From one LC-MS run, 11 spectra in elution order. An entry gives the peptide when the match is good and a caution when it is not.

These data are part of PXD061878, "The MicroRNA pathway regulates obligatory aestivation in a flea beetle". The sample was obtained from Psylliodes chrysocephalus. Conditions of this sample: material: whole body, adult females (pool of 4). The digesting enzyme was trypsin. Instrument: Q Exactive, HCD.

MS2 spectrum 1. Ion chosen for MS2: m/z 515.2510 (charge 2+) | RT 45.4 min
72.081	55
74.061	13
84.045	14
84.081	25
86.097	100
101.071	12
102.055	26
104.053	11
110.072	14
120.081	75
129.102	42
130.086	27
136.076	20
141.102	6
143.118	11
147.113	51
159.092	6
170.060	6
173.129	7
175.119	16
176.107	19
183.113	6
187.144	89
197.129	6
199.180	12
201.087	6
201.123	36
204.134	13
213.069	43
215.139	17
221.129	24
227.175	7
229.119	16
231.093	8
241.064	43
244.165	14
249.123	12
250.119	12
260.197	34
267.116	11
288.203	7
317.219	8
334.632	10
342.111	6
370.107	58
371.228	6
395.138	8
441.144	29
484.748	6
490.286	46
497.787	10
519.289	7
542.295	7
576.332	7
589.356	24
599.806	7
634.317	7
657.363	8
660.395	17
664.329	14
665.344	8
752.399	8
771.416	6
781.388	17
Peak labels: 147.113 (y1), 260.197 (y2), 490.286 (y4), 589.356 (y5), 660.395 (y6), 241.064 (b2), 370.107 (b3), 441.144 (b4), 129.102 (y1-18), 130.086 (y1-17), 371.228 (y3-18), 213.069 (a2), 342.111 (a3), 173.129 (internal VT-28), 183.113 (internal VT-18), 201.087 (internal EA), 201.123 (internal VT), 72.081 (immonium V), 74.061 (immonium T), 84.045 (immonium E-18), 84.081 (immonium K-17), 86.097 (immonium L/I), 102.055 (immonium E)
Leading candidate: C(+39.99)PEAVTELK (likely, 75%)

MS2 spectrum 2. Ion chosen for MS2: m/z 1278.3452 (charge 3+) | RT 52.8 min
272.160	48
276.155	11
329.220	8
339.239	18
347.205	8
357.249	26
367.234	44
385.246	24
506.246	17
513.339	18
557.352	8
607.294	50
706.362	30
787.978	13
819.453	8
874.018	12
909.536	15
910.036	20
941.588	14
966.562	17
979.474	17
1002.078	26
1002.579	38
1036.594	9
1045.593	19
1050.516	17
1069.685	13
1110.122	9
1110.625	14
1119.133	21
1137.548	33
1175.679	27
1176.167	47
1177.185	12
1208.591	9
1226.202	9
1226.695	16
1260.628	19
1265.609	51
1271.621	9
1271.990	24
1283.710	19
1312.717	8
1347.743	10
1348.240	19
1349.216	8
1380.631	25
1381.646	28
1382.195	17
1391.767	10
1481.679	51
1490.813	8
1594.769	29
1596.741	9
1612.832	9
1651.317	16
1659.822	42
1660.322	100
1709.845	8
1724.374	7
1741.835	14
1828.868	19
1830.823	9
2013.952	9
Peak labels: 276.155 (y2), 506.246 (y4), 607.294 (y5), 706.362 (y6), 819.453 (y7), 979.474 (y8), 1050.516 (y9), 1137.548 (y10), 1208.591 (y11), 1265.609 (y12), 1380.631 (y13), 1481.679 (y14), 1594.769 (y15), 1741.835 (y16), 1828.868 (y17), 2013.952 (y19), 1659.822 (y32^2), 272.160 (b3), 385.246 (b4), 513.339 (b5), 941.588 (b9), 1069.685 (b10), 787.978 (b15^2), 874.018 (b17^2), 909.536 (b18^2), 966.562 (b19^2), 1002.078 (b20^2), 1045.593 (b21^2), 1119.133 (b22^2), 1175.679 (b23^2), 1226.202 (b24^2), 1283.710 (b25^2), 1347.743 (b27^2), 1651.317 (y32-17^2), 367.234 (b4-18), 1036.594 (b21-18^2), 1110.122 (b22-18^2), 1110.625 (b22-17^2), 357.249 (a4), 1271.990 (precursor-17^3), 329.220 (internal SLK), 339.239 (internal LKP), 910.036 (b18^2+i), 1002.579 (b20^2+i), 1226.695 (b24^2+i), 1348.240 (b27^2+i), 1381.646 (y13+i), 1660.322 (y32^2+i)
Leading candidate: LASLKPAFIKPHGTITAANASFLTDGASAC(+57.02)IVTTEEK via the M+2 peak (near certain, 99%)
Calculated monoisotopic mass: 3829.9924 Da; Protein's organism: Psylliodes chrysocephalus

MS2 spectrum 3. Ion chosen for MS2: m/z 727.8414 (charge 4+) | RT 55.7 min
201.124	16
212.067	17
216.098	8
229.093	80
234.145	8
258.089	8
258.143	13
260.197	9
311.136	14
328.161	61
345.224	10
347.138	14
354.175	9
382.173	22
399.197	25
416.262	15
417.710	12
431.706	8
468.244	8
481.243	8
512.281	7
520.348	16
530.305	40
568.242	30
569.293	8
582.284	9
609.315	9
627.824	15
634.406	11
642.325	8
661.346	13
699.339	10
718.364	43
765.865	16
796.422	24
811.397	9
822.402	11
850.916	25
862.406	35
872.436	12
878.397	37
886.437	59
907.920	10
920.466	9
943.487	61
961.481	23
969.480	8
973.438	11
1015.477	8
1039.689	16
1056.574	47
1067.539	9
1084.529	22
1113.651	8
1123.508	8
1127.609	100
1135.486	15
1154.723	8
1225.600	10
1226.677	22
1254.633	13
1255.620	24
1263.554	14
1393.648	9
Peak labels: 345.224 (y3), 416.262 (y4), 530.305 (y5), 661.346 (y6), 718.364 (y7), 878.397 (y8), 1135.486 (y10), 568.242 (y10^2), 1263.554 (y12), 907.920 (y17^2), 973.438 (y18^2), 642.325 (b6), 699.339 (b7), 862.406 (b8), 431.706 (b8^2), 961.481 (b9), 481.243 (b9^2), 582.284 (b11^2), 1393.648 (b13), 765.865 (b14^2), 822.402 (b15^2), 850.916 (b16^2), 886.437 (b17^2), 1123.508 (b21^2)
Leading candidate: GLRGEEGYVMAVMHIGAPC(+57.02)C(+57.02)GMNAAVR via the M+2 peak (near certain, 99%)
Calculated monoisotopic mass: 2905.3278 Da; Protein's organism: Psylliodes chrysocephalus

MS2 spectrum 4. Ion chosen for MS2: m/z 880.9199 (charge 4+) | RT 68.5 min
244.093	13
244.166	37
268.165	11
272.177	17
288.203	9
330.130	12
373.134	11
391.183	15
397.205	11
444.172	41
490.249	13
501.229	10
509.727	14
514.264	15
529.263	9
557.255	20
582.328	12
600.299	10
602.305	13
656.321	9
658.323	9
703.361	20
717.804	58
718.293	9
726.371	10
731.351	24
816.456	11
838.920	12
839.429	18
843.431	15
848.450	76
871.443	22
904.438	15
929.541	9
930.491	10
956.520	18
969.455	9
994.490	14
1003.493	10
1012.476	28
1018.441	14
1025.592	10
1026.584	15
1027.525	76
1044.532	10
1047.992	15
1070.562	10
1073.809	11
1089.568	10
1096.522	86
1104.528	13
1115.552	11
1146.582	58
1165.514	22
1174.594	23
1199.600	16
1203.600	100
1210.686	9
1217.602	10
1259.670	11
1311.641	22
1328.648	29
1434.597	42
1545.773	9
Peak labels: 244.166 (y2), 1027.525 (y10), 514.264 (y10^2), 1174.594 (y11), 1311.641 (y12), 656.321 (y12^2), 838.920 (y15^2), 904.438 (y16^2), 1012.476 (y18^2), 1047.992 (y19^2), 1096.522 (y20^2), 731.351 (y20^3), 582.328 (b6), 843.431 (b8), 956.520 (b9), 1070.562 (b10), 1199.600 (b11), 600.299 (b11^2), 1328.648 (b12), 268.165 (internal PVA), 373.134 (internal NEE), 397.205 (internal PVAE), 658.323 (internal PVAEFN), 839.429 (y15^2+i)
Leading candidate: GKPVAEFNLNEEPASEMFAFHFPGPC(+57.02)GTTLPK via the M+1 peak (very likely, 90%)
Calculated monoisotopic mass: 3518.6639 Da; Protein's organism: Psylliodes chrysocephalus

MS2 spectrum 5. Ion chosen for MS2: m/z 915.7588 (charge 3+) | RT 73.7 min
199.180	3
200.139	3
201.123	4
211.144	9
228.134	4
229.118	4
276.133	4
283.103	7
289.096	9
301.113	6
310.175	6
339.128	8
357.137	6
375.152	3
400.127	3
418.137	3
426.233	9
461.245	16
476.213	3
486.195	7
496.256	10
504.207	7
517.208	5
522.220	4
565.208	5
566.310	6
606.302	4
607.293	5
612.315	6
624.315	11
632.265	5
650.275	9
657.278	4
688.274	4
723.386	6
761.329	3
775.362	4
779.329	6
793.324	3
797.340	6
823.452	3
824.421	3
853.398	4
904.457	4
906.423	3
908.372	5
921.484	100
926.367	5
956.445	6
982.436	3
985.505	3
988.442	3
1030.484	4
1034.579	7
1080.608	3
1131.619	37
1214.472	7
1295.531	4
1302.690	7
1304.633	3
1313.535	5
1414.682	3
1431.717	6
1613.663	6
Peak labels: 310.175 (y2), 496.256 (y3), 624.315 (y4), 723.386 (y5), 824.421 (y6), 921.484 (y7), 461.245 (y7^2), 1034.579 (y8), 1131.619 (y9), 566.310 (y9^2), 1302.690 (y11), 1431.717 (y12), 375.152 (b4), 522.220 (b5), 650.275 (b6), 797.340 (b7), 1214.472 (b10), 1313.535 (b11), 1613.663 (b14), 606.302 (y4-18), 607.293 (y4-17), 904.457 (y7-17), 1414.682 (y12-17), 357.137 (b4-18), 504.207 (b5-18), 632.265 (b6-18), 779.329 (b7-18), 908.372 (b8-18), 1295.531 (b11-18), 200.139 (internal QV-28), 201.123 (internal TV), 211.144 (internal PL), 228.134 (internal QV), 229.118 (internal VE), 276.133 (internal FQ), 283.103 (internal EGN-18), 289.096 (internal C(+57.02)Q), 301.113 (internal EGN), 400.127 (internal EC(+57.02)Q-18), 418.137 (internal EC(+57.02)Q), 426.233 (internal PTVQ), 517.208 (internal EC(+57.02)QV), 565.208 (internal QFEC(+57.02)), 612.315 (internal PTVQW)
Leading candidate: EGSTFQFEC(+57.02)QVEGNPLPTVQWYK via the M+1 peak (near certain, 99%)
Calculated monoisotopic mass: 2743.2588 Da; Protein's organism: Psylliodes chrysocephalus

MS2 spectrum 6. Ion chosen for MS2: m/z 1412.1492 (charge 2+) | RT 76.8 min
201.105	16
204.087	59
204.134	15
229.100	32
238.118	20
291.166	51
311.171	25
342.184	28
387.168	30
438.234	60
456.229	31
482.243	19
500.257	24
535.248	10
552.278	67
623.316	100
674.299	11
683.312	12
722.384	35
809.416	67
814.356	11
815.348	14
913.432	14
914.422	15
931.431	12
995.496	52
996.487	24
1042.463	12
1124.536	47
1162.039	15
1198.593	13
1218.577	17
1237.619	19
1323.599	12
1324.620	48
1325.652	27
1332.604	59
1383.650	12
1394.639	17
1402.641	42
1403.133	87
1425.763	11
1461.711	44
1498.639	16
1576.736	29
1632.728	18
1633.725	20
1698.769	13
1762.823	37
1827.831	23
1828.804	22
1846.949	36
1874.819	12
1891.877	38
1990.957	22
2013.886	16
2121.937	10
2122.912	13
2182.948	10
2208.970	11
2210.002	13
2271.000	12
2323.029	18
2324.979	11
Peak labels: 204.134 (y2), 291.166 (y3), 438.234 (y4), 552.278 (y5), 623.316 (y6), 722.384 (y7), 809.416 (y8), 995.496 (y9), 1124.536 (y10), 1237.619 (y11), 1461.711 (y13), 1576.736 (y14), 1762.823 (y15), 1891.877 (y16), 1990.957 (y17), 2121.937 (y18), 2208.970 (y19), 2323.029 (y20), 1162.039 (y20^2), 1218.577 (y21^2), 1332.604 (y23^2), 387.168 (b4), 500.257 (b5), 931.431 (b9), 1498.639 (b13), 1698.769 (b15), 1827.831 (b16), 914.422 (b16^2), 2013.886 (b17), 2271.000 (b20), 535.248 (y5-17), 1874.819 (y16-17), 1323.599 (y23-18^2), 238.118 (b3-18), 482.243 (b5-18), 683.312 (b7-18), 814.356 (b8-18), 815.348 (b8-17), 913.432 (b9-18), 1042.463 (b10-18), 2182.948 (b19-17), 1402.641 (precursor-18^2), 1403.133 (precursor-17^2), 201.105 (internal PM-28), 229.100 (internal PM), 342.184 (internal PMI), 456.229 (internal PMIN), 674.299 (internal PMINSM)
Leading candidate: GTPMINSMVEWDHSIEWSVANFSGK via the M+1 peak (near certain, 99%)
Calculated monoisotopic mass: 2821.2840 Da; Protein's organism: Psylliodes chrysocephalus

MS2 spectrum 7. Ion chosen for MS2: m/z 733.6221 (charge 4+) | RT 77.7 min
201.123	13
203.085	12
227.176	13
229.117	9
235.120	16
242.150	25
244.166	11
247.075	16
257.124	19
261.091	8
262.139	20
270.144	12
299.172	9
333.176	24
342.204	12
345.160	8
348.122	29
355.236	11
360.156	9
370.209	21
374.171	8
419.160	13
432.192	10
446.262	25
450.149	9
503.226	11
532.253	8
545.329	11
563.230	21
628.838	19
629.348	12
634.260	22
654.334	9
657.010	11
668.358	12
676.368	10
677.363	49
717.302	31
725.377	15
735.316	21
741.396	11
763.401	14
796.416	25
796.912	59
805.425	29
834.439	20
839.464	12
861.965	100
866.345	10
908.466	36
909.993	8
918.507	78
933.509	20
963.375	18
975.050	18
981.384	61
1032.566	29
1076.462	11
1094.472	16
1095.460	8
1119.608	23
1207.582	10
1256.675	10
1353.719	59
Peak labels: 262.139 (y2), 333.176 (y3), 446.262 (y4), 545.329 (y5), 676.368 (y6), 763.401 (y7), 834.439 (y8), 933.509 (y9), 1032.566 (y10), 1119.608 (y11), 1256.675 (y12), 628.838 (y12^2), 1353.719 (y13), 677.363 (y13^2), 741.396 (y14^2), 805.425 (y15^2), 861.965 (y16^2), 918.507 (y17^2), 975.050 (y18^2), 203.085 (b2), 450.149 (b4), 563.230 (b5), 735.316 (b7), 981.384 (b9), 1094.472 (b10), 668.358 (y13-18^2), 796.416 (y15-18^2), 796.912 (y15-17^2), 909.993 (y17-17^2), 717.302 (b7-18), 963.375 (b9-18), 1076.462 (b10-18), 201.123 (internal DI-28), 227.176 (internal IL), 229.117 (internal DI), 235.120 (internal PH), 242.150 (internal LQ), 247.075 (internal MD), 257.124 (internal QQ), 342.204 (internal DIL), 345.160 (internal C(+57.02)LA), 348.122 (internal TMD), 355.236 (internal LLQ), 360.156 (internal MDI), 370.209 (internal LQQ), 419.160 (internal ATMD), 432.192 (internal ASC(+57.02)L)
Leading candidate: MASC(+57.02)LATMDILLQQPHSVVASMVLADK via the M+2 peak (near certain, 99%)
Calculated monoisotopic mass: 2928.4581 Da; Protein's organism: Psylliodes chrysocephalus

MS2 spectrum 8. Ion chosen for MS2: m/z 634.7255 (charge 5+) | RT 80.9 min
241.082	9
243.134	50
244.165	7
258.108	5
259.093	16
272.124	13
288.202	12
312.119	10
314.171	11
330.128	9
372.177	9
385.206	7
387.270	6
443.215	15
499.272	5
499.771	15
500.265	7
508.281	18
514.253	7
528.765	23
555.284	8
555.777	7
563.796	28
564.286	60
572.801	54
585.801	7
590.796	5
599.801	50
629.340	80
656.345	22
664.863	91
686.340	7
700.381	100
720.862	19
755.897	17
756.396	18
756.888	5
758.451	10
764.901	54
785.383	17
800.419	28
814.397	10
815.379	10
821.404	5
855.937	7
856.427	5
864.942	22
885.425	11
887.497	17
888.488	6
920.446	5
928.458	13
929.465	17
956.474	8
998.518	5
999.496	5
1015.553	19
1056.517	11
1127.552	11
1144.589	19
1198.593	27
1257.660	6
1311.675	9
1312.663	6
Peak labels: 288.202 (y2), 387.270 (y3), 758.451 (y6), 887.497 (y7), 1015.553 (y8), 508.281 (y8^2), 1144.589 (y9), 572.801 (y9^2), 629.340 (y10^2), 664.863 (y11^2), 700.381 (y12^2), 764.901 (y13^2), 800.419 (y14^2), 864.942 (y15^2), 929.465 (y16^2), 243.134 (b2), 314.171 (b3), 443.215 (b4), 686.340 (b6), 815.379 (b7), 928.458 (b8), 1056.517 (b9), 528.765 (b9^2), 1127.552 (b10), 564.286 (b10^2), 1198.593 (b11), 599.801 (b11^2), 1311.675 (b12), 656.345 (b12^2), 720.862 (b13^2), 785.383 (b14^2), 885.425 (b16^2), 956.474 (b18^2), 998.518 (y8-17), 499.272 (y8-18^2), 499.771 (y8-17^2), 563.796 (y9-18^2), 755.897 (y13-18^2), 756.396 (y13-17^2), 855.937 (y15-18^2), 856.427 (y15-17^2), 920.446 (y16-18^2), 555.284 (b10-18^2), 555.777 (b10-17^2), 590.796 (b11-18^2), 241.082 (internal EE-18), 258.108 (internal EQ), 259.093 (internal EE), 272.124 (internal AEA), 312.119 (internal EAE-18), 330.128 (internal EAE), 372.177 (internal LEE), 385.206 (internal AALE)
Leading candidate: LEAEKDELQAALEEAEAALEQEENKVLR via the M+1 peak (near certain, 99%)
Calculated monoisotopic mass: 3167.5834 Da; Protein's organism: Psylliodes chrysocephalus

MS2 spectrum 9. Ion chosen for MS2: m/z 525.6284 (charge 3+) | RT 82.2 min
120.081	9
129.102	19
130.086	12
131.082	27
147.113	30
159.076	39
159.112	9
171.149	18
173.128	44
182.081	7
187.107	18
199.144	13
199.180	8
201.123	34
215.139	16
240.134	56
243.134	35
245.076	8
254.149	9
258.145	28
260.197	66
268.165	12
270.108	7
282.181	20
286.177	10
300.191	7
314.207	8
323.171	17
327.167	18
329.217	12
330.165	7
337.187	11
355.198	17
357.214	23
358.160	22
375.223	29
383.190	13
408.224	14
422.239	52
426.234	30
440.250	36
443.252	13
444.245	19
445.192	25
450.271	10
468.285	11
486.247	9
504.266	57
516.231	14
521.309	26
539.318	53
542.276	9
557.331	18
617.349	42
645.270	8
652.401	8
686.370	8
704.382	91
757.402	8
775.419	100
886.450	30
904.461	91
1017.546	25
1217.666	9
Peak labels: 147.113 (y1), 260.197 (y2), 375.223 (y3), 504.266 (y4), 617.349 (y5), 704.382 (y6), 775.419 (y7), 904.461 (y8), 1017.546 (y9), 1217.666 (y11), 159.076 (b2), 258.145 (b3), 357.214 (b4), 444.245 (b5), 557.331 (b6), 129.102 (y1-18), 130.086 (y1-17), 686.370 (y6-18), 757.402 (y7-18), 886.450 (y8-18), 240.134 (b3-18), 426.234 (b5-18), 539.318 (b6-18), 652.401 (b7-18), 131.082 (a2), 329.217 (a4), 159.112 (internal SV-28), 171.149 (internal VV-28), 173.128 (internal SI-28), 187.107 (internal SV), 199.144 (internal VV), 201.123 (internal SI), 215.139 (internal IE-28), 243.134 (internal IE), 245.076 (internal ED), 268.165 (internal SVV-18), 282.181 (internal VSI-18), 286.177 (internal SVV), 300.191 (internal VSI), 314.207 (internal SII), 330.165 (internal SLE), 358.160 (internal LED), 443.252 (internal SIIE), 445.192 (internal SLED)
Leading candidate: ASVVSIIEASLEDIK via the M+1 peak (near certain, 99%)
Calculated monoisotopic mass: 1572.8611 Da; Protein's organism: Psylliodes chrysocephalus

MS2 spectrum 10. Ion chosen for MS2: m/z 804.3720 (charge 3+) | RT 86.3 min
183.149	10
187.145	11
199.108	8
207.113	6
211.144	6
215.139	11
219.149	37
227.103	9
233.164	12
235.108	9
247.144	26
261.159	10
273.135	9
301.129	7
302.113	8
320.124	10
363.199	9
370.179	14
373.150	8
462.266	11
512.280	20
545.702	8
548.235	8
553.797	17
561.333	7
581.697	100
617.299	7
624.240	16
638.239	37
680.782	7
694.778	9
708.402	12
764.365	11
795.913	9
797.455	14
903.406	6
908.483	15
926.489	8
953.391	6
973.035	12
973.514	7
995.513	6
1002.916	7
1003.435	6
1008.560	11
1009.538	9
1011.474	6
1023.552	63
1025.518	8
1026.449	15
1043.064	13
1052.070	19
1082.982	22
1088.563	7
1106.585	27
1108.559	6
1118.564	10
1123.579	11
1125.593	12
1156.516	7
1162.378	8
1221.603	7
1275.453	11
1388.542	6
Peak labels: 261.159 (y4^2), 797.455 (y6), 926.489 (y7), 1023.552 (y8), 512.280 (y8^2), 903.406 (y14^2), 1026.449 (y16^2), 1082.982 (y17^2), 1156.516 (y18^2), 247.144 (b2), 1162.378 (b9), 1275.453 (b10), 1388.542 (b11), 908.483 (y7-18), 219.149 (a2), 764.365 (internal PEYLNF)
Leading candidate: VFIMDNC(+57.02)EDLIPEYLNFIK and a calcium ion in place of two protons (+37.947 Da), position not fixed by the fragments (very likely, 90%)
Protein's organism: Psylliodes chrysocephalus

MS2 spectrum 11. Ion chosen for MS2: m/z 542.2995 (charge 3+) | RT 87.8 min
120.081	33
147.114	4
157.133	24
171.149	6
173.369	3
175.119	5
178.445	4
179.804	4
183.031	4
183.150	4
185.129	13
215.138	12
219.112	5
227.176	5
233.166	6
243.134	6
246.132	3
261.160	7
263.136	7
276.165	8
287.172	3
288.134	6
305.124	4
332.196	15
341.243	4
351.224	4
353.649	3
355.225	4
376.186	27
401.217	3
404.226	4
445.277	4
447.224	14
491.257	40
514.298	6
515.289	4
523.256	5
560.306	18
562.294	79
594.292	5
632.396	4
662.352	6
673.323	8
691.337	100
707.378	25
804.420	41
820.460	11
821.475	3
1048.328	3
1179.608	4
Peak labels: 175.119 (y1), 276.165 (y2), 404.226 (y3), 491.257 (y4), 246.132 (y4^2), 562.294 (y5), 691.337 (y6), 804.420 (y7), 1179.608 (y10), 185.129 (b2), 332.196 (b3), 445.277 (b4), 560.306 (b5), 707.378 (b6), 820.460 (b7), 673.323 (y6-18), 157.133 (a2), 215.138 (internal IE-28), 219.112 (internal AF), 227.176 (internal LI), 233.166 (internal FL-28), 243.134 (internal IE), 261.160 (internal FL), 376.186 (internal FLD), 447.224 (internal AFLD), 523.256 (internal FLDF), 120.081 (immonium F)
Leading candidate: LAFLDFLIEASQTR via the M+1 peak (near certain, 99%)
Calculated monoisotopic mass: 1622.8668 Da; Protein's organism: Psylliodes chrysocephalus